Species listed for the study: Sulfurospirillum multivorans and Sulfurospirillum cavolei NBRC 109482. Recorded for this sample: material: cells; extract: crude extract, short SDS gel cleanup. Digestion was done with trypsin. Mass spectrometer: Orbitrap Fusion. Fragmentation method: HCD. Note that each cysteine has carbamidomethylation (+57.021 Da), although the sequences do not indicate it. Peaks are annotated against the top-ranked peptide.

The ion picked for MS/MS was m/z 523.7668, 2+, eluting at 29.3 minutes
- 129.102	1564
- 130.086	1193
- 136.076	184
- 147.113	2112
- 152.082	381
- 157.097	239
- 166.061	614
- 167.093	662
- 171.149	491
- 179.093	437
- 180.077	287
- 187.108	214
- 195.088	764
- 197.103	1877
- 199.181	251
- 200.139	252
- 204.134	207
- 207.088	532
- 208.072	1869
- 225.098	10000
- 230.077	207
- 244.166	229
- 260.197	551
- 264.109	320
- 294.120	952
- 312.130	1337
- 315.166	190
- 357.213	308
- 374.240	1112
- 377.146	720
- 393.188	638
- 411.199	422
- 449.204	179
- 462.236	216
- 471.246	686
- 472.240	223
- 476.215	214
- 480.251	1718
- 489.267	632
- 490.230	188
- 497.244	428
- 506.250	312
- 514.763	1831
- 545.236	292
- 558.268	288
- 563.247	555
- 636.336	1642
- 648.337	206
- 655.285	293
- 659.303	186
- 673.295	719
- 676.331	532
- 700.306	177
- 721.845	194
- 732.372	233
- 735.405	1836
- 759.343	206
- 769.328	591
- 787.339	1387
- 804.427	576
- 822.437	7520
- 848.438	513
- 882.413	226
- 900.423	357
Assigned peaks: y1 +K at 147.113; y2 +I at 260.197; y3 +N at 374.240; y4 +D at 489.267; y5 +F at 636.336; y6 +V at 735.405; y7 +S at 822.437; y8++ +H at 480.251; b2 +SH at 225.098; b3 +S at 312.130; b4 +V at 411.199; b5 +F at 558.268; b6 +D at 673.295; b7 +N at 787.339; b8 +I at 900.423; y1-H2O at 129.102; y1-NH3 at 130.086; y3-NH3 at 357.213; y4-NH3 at 472.240; y7-H2O at 804.427; y8-H2O++ at 471.246; b2-H2O at 207.088; b3-H2O at 294.120; b4-H2O at 393.188; b6-H2O at 655.285; b7-H2O at 769.328; b8-H2O at 882.413; a2 at 197.103; a7 at 759.343; precursor-H2O++ at 514.763; int. SV at 187.108; int. DN at 230.077; int. FDN at 377.146; int. SVFD at 449.204; int. VFDN at 476.215; int. FDNI at 490.230
Rank 1: SHSVFDNIK
Match confidence: 0.99
Other candidates: n/a
Monoisotopic mass: 1045.5193 Da | Explained intensity: 80% | Cleavages seen: 8 of 8 | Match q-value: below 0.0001 | Order not shown by the fragments: none